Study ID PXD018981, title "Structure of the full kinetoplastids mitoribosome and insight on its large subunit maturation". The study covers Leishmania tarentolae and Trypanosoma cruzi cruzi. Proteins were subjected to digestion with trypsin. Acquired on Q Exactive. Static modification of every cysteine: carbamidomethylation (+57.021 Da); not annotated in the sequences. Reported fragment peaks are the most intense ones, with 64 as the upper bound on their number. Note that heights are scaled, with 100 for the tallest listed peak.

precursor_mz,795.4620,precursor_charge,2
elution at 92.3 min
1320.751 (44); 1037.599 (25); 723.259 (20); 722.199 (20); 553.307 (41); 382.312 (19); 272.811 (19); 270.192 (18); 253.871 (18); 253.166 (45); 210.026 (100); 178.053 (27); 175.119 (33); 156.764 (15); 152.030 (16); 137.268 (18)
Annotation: {"y1 +R": 175.119, "y8": 1037.599, "y11 +PAD": 1320.751, "b2 +LR": 270.192, "b5 +PAD": 553.307, "b2-NH3": 253.166}
Matches:
- LRPADYKVPYVLR: probable, 90%
Modified residues: none
Mass error: +0.3 ppm
Matched intensity: 43%
Backbone bonds with an ion: 3 of 12
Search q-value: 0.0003
Protein's organism: Leishmania tarentolae